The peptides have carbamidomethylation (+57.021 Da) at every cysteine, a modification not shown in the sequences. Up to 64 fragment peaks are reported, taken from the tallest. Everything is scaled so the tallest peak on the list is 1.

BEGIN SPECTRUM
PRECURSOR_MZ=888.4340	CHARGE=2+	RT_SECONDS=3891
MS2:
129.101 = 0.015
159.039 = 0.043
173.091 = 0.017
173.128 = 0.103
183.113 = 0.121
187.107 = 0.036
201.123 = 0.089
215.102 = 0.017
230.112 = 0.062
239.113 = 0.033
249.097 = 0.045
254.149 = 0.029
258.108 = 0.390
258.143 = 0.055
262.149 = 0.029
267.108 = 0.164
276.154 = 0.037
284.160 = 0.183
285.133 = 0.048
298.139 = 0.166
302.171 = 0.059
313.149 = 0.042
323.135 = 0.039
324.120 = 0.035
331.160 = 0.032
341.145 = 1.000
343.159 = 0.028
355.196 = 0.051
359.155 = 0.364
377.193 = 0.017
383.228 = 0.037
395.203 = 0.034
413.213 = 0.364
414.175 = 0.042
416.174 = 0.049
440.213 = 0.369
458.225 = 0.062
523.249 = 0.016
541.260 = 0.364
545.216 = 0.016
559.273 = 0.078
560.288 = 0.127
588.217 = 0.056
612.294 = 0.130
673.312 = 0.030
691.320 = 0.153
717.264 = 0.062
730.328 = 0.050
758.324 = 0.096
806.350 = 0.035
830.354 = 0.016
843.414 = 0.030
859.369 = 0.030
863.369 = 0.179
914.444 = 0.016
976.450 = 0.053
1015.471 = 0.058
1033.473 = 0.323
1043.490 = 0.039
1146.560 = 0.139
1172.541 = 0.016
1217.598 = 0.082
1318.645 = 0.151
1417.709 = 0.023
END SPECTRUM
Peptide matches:
- (carb)-DVTVTAIGIGDMFHEK (90%)
Modifications: carbamylation on the N-terminus; Calculated monoisotopic mass: 1774.8560 Da; Precursor error: -1.4 ppm; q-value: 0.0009; Precursor neutral mass: 1774.853 Da; Residues whose order the peaks leave open: E15-K16
Peak identities: 129.101 y1-H2O, 159.039 b1, 173.091 internal TA, 173.128 internal VT-CO, 183.113 internal VT-H2O, 201.123 internal VT, 230.112 a2, 239.113 internal HE-CO, 249.097 internal HE-H2O, 258.108 b2, 258.143 y2-H2O, 267.108 internal HE, 276.154 y2, 284.160 internal TVT-H2O, 285.133 internal FH, 302.171 internal TVT, 331.160 a3, 341.145 b3-H2O, 343.159 internal GIGD, 359.155 b3, 395.203 y3-H2O, 413.213 y3, 414.175 internal FHE, 416.174 internal MFH, 440.213 b4-H2O, 458.225 b4, 541.260 b5-H2O, 545.216 internal MFHE, 559.273 b5, 560.288 y4, 612.294 b6-H2O, 673.312 y5-H2O, 691.320 y5, 806.350 y6, 863.369 y7, 976.450 y8, 1015.471 y9-H2O, 1033.473 y9, 1146.560 y10, 1217.598 y11, 1318.645 y12, 1417.709 y13

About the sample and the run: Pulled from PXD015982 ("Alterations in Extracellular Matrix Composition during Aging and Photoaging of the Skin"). The sample derives from Homo sapiens. Sample details: material: skin, forearm (sun-exposed). The enzyme used for digestion was trypsin. The experiment used LTQ Orbitrap Velos as its mass spectrometer.